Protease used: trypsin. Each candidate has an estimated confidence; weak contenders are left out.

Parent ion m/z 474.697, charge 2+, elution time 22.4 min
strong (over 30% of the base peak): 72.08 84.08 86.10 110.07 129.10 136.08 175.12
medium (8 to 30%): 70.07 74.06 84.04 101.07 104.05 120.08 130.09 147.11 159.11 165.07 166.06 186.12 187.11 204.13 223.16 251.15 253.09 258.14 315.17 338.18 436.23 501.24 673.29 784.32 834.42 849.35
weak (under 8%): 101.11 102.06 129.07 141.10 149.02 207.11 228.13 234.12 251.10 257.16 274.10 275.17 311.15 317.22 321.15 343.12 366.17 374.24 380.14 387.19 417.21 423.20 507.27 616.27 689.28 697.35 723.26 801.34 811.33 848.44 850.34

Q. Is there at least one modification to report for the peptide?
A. Yes. Modification entry: oxidation on M1.

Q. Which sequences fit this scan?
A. M(ox)QGDYYR
Certainty: 0.99

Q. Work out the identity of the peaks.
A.
| m/z | ion |
|---|---|
| 175.12 | y1+ +R |
| 338.18 | y2+ +Y |
| 501.24 | y3+ +Y |
| 616.27 | y4+ +D |
| 673.29 | y5+ +G |
| 321.15 | y2-NH3+ |
| 784.32 | y6-NH3+ |
| 84.04 | imm(Q-NH3) |
| 101.07 | imm(Q) |
| 104.05 | imm(M) |
| 136.08 | imm(Y) |

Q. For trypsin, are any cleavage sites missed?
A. Zero.